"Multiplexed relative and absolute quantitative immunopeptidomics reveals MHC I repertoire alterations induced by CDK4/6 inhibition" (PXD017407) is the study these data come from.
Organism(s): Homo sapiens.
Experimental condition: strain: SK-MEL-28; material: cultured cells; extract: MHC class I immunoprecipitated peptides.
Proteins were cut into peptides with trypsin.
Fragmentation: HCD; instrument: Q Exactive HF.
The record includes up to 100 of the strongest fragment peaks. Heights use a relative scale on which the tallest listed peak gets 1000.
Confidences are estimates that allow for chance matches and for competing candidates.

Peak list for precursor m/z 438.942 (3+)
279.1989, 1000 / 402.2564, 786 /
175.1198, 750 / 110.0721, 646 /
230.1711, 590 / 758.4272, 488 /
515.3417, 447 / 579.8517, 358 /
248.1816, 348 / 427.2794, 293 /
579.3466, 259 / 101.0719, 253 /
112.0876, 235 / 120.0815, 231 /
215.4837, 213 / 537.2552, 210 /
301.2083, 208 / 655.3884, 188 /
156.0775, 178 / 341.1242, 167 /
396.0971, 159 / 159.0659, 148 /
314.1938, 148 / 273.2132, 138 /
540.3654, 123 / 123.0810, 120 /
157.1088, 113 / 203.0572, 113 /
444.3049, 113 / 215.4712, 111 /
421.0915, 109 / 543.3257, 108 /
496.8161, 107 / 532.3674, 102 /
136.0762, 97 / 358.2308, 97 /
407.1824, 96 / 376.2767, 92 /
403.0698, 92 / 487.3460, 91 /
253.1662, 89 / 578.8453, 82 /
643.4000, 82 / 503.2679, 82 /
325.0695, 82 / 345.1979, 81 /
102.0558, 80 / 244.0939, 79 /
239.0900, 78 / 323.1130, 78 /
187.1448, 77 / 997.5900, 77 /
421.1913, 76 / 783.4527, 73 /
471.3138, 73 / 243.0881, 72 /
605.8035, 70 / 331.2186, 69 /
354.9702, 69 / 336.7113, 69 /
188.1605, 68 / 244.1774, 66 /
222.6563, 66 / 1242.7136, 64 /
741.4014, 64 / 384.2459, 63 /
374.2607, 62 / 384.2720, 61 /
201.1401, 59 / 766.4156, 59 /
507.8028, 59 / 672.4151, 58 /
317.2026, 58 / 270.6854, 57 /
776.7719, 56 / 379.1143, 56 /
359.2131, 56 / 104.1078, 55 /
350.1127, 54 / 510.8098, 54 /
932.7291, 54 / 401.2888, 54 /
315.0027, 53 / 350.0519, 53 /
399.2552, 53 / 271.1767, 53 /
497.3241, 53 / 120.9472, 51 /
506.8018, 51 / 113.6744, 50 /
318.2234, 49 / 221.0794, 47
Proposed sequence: [+229.1629]-ATLQDIIRR - 99%
Matched intensity: 51% | Bond coverage: 8 of 8
Fragment annotation: y1 = 175.1198; y2 = 331.2186; y3 = 444.3049; y3++ = 222.6563; y4++ = 279.1989; y5 = 672.4151; y5++ = 336.7113; y8++ = 507.8028; b1 = 301.2083; b2 = 402.2564; b3 = 515.3417; b4 = 643.4000; b5 = 758.4272; y1-H2O = 157.1088; y2-NH3 = 314.1938; y3-NH3 = 427.2794; y4-NH3 = 540.3654; y4-NH3++ = 270.6854; y5-NH3 = 655.3884; y6-NH3 = 783.4527; y8-NH3 = 997.5900; b2-H2O = 384.2459; b5-NH3 = 741.4014; a1 = 273.2132; a2 = 374.2607; a3 = 487.3460; int. QD = 244.0939; Imm-Q = 101.0719; Imm-R-NH3 = 112.0876; cleaved tag = 230.1711